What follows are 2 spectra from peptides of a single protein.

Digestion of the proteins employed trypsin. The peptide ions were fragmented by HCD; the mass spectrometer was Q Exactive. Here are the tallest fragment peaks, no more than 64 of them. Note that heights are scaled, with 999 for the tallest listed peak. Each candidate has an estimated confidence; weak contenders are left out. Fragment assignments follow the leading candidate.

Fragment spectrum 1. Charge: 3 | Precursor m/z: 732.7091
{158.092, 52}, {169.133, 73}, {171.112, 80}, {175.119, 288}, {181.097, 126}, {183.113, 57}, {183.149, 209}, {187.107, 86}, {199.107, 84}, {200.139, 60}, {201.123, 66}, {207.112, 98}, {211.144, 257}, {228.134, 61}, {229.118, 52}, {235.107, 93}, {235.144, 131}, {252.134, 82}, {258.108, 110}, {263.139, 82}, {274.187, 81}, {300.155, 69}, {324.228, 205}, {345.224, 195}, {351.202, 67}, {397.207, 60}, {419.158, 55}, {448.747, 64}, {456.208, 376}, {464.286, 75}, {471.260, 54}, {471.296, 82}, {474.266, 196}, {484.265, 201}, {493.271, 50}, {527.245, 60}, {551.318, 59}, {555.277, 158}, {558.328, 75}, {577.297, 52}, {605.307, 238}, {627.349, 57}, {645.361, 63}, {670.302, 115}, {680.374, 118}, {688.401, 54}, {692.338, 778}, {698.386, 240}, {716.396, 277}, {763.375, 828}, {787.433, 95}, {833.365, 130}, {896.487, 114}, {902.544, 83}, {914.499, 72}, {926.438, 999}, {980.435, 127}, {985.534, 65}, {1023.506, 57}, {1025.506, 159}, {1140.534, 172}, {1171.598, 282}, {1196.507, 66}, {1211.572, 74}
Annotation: 175.119 = y1+, 274.187 = y2+, 345.224 = y3+, 474.266 = y4+, 605.307 = y5+, 692.338 = y6+, 763.375 = y7+, 926.438 = y8+, 1025.506 = y9+, 1140.534 = y10+, 1211.572 = y11+, 211.144 = b2+, 324.228 = b3+, 471.296 = b4+, 558.328 = b5+, 645.361 = b6+, 716.396 = b7+, 914.499 = b9+, 985.534 = b10+, 1171.598 = b12+, 158.092 = y1-NH3+, 627.349 = b6-H2O+, 698.386 = b7-H2O+, 896.487 = b9-H2O+, 183.149 = a2+, 688.401 = a7+, 171.112 = internal AV, 181.097 = internal PT-H2O, 199.107 = internal PT, 207.112 = internal FS-CO, 235.107 = internal FS, 235.144 = internal VY-CO, 258.108 = internal AAD, 263.139 = internal VY, 300.155 = internal EAV, 419.158 = internal ASME, 456.208 = internal PTAAD, 555.277 = internal PTAADV
Rank 1: PLLFSSAPTAADVYASMEAVR
Confidence in the match: very high

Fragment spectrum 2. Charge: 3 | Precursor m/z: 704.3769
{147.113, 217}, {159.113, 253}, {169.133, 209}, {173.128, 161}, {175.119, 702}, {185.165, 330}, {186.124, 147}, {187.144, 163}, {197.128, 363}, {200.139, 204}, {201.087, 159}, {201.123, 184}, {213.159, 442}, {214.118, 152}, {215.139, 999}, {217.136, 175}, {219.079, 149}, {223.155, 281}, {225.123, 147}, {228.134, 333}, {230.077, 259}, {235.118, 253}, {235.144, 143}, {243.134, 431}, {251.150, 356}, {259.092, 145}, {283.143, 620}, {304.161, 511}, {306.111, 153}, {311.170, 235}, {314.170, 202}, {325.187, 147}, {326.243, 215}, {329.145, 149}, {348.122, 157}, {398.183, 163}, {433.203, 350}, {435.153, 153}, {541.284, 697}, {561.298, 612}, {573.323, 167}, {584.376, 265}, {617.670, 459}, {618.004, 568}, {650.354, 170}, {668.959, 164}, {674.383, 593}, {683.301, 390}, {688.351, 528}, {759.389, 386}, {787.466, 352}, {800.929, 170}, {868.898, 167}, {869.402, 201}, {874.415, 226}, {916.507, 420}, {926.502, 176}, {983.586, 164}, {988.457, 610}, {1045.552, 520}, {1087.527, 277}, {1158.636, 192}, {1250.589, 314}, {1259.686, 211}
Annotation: 175.119 = y1+, 304.161 = y2+, 433.203 = y3+, 561.298 = y4+, 674.383 = y5+, 787.466 = y6+, 916.507 = y7+, 1045.552 = y8+, 1158.636 = y9+, 1259.686 = y10+, 800.929 = y13++, 617.670 = y15+++, 398.183 = b3+, 618.004 = y15+++ M+1
Rank 1: YPHLNVQTLEELLKQ(deam)ER
Confidence in the match: very high

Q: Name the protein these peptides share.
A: 8-amino-7-oxononanoate synthase (COPRO5265_1289, B5Y9Z4, Coprothermobacter proteolyticus).

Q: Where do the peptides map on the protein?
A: YPHLNVQTLEELLKQER (149-165), PLLFSSAPTAADVYASMEAVR (264-284).

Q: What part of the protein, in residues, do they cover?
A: They account for 38 of the protein's 393 residues (10%).